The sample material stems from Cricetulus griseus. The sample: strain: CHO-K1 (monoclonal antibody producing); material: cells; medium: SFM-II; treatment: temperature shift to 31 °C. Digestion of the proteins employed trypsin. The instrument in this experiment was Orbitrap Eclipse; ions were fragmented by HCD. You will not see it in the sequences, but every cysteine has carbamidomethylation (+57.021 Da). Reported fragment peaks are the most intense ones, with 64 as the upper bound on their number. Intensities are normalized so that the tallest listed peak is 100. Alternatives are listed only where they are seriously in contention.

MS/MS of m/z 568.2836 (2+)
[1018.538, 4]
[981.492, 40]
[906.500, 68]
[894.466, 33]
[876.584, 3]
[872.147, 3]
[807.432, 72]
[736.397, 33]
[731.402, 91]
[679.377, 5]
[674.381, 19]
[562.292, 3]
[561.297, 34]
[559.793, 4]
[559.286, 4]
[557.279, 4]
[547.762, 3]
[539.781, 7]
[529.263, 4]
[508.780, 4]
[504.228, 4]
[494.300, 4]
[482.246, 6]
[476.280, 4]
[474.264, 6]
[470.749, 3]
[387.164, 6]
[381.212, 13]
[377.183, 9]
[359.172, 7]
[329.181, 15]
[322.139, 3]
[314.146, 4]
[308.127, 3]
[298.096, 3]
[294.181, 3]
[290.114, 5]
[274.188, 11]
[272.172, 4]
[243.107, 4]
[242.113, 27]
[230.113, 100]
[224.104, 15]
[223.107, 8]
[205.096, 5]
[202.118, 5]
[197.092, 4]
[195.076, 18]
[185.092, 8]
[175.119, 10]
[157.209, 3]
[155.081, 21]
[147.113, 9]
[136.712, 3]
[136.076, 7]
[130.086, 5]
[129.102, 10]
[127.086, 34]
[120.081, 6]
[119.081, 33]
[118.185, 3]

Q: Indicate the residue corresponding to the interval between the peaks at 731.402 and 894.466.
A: For a gap of 163.064, the match is tyrosine (Y), with residue mass 163.063.

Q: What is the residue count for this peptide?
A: Peptide length = 11 residues.

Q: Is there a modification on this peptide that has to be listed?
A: The answer is no.

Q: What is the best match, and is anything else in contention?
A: GPSYGLSAEVR 0.90

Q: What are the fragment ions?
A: a2 127.09, Y immonium 136.08, b2 155.08, y1 175.12, internal PS 185.09, b3-H2O 224.10, b3 242.11, y2 274.19, y6-NH3^2 329.18, b4-H2O 387.16, y4 474.26, y9-H2O^2 482.25, y10^2 539.78, precursor-H2O^2 559.29, y5 561.30, y6 674.38, y7 731.40, y8 894.47, y9 981.49
Likely also present: TQVAGGQLSFK [z=2] - y1 147.11, b2 230.11, y2 294.18, y3 381.21, y6 679.38, y7 736.40, y8 807.43, y9 906.50